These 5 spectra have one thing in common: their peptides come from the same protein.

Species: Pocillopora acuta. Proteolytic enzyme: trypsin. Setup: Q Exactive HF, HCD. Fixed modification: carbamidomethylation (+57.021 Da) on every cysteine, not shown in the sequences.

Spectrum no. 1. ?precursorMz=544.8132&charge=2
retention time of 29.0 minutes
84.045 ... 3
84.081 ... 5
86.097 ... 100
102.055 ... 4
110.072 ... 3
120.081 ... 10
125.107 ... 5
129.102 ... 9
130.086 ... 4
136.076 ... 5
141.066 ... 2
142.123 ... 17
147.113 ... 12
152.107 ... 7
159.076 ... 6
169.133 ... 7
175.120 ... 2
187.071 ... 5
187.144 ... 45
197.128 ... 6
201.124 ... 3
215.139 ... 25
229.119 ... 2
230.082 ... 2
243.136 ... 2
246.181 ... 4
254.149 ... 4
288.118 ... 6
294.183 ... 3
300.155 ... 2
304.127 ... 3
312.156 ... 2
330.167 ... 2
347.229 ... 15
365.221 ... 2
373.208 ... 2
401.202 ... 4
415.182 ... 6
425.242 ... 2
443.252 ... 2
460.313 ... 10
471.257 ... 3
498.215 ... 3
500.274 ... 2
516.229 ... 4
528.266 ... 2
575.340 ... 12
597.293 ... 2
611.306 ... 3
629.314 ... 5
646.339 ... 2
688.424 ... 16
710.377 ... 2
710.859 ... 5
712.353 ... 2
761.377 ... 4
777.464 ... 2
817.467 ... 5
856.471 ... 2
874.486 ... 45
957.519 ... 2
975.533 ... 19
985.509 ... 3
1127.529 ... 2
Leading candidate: LTGEIDITVK
Assignment confidence: 99%
Annotation: imm. E-18 at 84.045 | imm. K-17 at 84.081 | imm. L/I at 86.097 | imm. E at 102.055 | y1-18 at 129.102 | y1-17 at 130.086 | int TG-18 at 141.066 | y1 at 147.113 | int TG at 159.076 | int GE at 187.071 | a2 at 187.144 | b2-18 at 197.128 | int TV at 201.124 | b2 at 215.139 | int ID at 229.119 | int EI at 243.136 | y2 at 246.181 | b3-18 at 254.149 | int TGE at 288.118 | int GEI at 300.155 | int DIT-18 at 312.156 | int DIT at 330.167 | y3 at 347.229 | a4 at 373.208 | b4 at 401.202 | int GEID at 415.182 | int IDIT at 443.252 | y4 at 460.313 | y5 at 575.340 | b6-18 at 611.306 | b6 at 629.314 | y6 at 688.424 | y7 at 817.467 | y8-18 at 856.471 | y8 at 874.486 | y9-18 at 957.519 | y9 at 975.533

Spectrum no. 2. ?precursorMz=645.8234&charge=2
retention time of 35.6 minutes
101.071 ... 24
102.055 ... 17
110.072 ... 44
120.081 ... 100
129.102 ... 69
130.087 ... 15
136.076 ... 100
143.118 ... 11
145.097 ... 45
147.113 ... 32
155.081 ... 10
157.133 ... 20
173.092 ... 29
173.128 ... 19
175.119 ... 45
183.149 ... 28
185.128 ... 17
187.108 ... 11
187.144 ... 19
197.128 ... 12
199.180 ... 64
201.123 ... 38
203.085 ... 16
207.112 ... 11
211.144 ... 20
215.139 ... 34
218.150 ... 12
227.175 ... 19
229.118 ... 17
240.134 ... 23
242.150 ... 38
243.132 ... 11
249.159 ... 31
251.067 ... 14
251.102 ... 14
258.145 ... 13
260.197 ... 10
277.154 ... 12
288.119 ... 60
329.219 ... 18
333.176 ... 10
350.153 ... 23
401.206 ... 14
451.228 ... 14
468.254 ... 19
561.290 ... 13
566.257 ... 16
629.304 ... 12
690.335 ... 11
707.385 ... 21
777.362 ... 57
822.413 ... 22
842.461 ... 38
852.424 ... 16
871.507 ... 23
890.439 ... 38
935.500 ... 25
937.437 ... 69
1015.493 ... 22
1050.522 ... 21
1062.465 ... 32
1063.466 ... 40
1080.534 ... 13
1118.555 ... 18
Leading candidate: TADLLSELDDAK
Assignment confidence: 99%
Annotation: imm. E at 102.055 | y1-18 at 129.102 | y1-17 at 130.087 | a2 at 145.097 | y1 at 147.113 | b2-18 at 155.081 | b2 at 173.092 | y2-17 at 201.123 | y2 at 218.150 | b3 at 288.119 | y3 at 333.176 | b4 at 401.206 | y5 at 561.290 | y6 at 690.335 | y7 at 777.362 | y8 at 890.439 | y10 at 1118.555

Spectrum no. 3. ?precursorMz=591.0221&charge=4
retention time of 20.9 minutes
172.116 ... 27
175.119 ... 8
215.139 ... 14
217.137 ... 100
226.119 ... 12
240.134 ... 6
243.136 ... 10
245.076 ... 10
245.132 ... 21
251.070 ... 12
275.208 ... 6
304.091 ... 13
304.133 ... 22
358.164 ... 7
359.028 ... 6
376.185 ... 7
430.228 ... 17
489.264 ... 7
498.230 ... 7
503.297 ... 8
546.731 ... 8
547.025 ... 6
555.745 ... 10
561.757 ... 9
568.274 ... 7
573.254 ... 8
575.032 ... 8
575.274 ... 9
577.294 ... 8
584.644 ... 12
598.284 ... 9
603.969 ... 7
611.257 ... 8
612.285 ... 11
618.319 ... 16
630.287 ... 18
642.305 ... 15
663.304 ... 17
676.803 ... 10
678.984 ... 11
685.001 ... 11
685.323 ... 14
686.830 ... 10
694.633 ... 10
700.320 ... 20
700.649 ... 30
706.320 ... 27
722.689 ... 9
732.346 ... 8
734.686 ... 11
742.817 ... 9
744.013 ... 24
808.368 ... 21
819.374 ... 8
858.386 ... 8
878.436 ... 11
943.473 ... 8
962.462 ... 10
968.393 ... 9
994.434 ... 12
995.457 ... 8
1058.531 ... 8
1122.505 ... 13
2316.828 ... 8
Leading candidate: MLEDEKNEIHDELM(+15.99)DNNKK
Assignment confidence: 99%
Annotation: a2 at 217.137 | b2 at 245.132 | y2 at 275.208 | y4 at 503.297 | y9(2+) at 561.757 | y10-64(2+) at 598.284 | y5 at 618.319 | y10(2+) at 630.287 | y16(3+) at 663.304 | y11(2+) at 686.830 | y17(3+) at 706.320 | y18(3+) at 744.013 | y13(2+) at 808.368 | y7 at 878.436 | y9 at 1122.505

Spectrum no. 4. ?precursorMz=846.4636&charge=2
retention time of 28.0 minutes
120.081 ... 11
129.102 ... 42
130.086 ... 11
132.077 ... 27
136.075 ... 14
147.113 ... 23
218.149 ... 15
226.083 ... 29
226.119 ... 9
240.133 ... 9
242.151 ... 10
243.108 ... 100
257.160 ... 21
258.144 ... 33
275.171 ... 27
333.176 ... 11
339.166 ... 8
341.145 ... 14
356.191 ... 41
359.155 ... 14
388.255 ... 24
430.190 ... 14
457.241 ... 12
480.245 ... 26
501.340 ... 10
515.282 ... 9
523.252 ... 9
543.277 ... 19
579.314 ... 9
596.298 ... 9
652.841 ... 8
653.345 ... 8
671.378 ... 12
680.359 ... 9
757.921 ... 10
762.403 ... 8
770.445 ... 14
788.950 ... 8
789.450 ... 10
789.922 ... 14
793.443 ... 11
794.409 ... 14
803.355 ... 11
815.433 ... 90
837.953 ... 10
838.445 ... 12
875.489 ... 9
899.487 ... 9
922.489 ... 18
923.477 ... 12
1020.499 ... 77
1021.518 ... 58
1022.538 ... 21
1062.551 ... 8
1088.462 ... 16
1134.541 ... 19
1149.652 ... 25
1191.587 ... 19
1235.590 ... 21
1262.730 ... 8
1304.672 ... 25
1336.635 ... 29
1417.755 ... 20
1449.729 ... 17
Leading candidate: DKDALKVEYEIIQK
Assignment confidence: 99%
Annotation: y1-18 at 129.102 | y1-17 at 130.086 | imm. Y at 136.075 | y1 at 147.113 | b2-18 at 226.119 | y2-18 at 257.160 | y2-17 at 258.144 | y2 at 275.171 | b3-18 at 341.145 | b3 at 359.155 | y3 at 388.255 | b4 at 430.190 | y4 at 501.340 | a5 at 515.282 | b5 at 543.277 | b10(2+) at 596.298 | b11(2+) at 652.841 | b11(2+) 13C at 653.345 | b6 at 671.378 | b7 at 770.445 | y13(2+) at 788.950 | y13(2+) 13C at 789.450 | y6 at 793.443 | p-17(2+) at 837.953 | b8 at 899.487 | y7 at 922.489 | b9 at 1062.551 | y9 at 1149.652 | b10 at 1191.587 | y10 at 1262.730 | b11 at 1304.672 | b12 at 1417.755
Probable second peptide in the scan: NQLTTNPENTVFDAK/2 at m/z 846.41, with y2 at 218.149 | b2 at 243.108 | y3 at 333.176 | b3 at 356.191 | b4 at 457.241 | y4 at 480.245 | y5 at 579.314 | y6 at 680.359 | y7 at 794.409 | y9 at 1020.499 | y10 at 1134.541 | y11 at 1235.590 | y12 at 1336.635 | y13 at 1449.729

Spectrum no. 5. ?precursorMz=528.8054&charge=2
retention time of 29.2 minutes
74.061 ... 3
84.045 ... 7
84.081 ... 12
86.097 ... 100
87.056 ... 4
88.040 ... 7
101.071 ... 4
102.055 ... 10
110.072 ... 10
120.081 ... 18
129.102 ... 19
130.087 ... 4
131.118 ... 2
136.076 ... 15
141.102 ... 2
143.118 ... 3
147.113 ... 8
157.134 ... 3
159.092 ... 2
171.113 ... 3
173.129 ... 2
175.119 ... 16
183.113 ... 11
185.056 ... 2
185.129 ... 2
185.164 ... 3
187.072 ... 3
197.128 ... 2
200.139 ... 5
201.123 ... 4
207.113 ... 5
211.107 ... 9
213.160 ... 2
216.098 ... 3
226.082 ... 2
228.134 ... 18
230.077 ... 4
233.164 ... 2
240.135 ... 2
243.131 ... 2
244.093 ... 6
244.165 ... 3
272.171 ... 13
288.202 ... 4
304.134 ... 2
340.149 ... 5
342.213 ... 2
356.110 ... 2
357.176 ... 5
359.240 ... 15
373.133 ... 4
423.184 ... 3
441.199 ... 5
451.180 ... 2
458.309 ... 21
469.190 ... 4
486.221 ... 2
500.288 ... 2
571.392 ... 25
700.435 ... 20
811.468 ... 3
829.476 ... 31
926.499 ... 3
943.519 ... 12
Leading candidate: LNEELVAIR
Assignment confidence: 99%
Annotation: imm. E-18 at 84.045 | imm. L/I at 86.097 | imm. N at 87.056 | imm. E at 102.055 | int VA-28 at 143.118 | int AI-28 at 157.134 | int VA at 171.113 | y1 at 175.119 | int AI at 185.129 | int LV-28 at 185.164 | a2 at 200.139 | b2-17 at 211.107 | int LV at 213.160 | int NE-28 at 216.098 | int NE-18 at 226.082 | b2 at 228.134 | int NE at 244.093 | y2 at 288.202 | b3-17 at 340.149 | y3-17 at 342.213 | b3 at 357.176 | y3 at 359.240 | int NEE at 373.133 | y4 at 458.309 | b4-17 at 469.190 | b4 at 486.221 | y5 at 571.392 | y6 at 700.435 | y7-18 at 811.468 | y7 at 829.476 | y8-17 at 926.499 | y8 at 943.519

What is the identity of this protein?
Uncharacterized protein (pdam_00001018, A0A3M6T619, Pocillopora damicornis).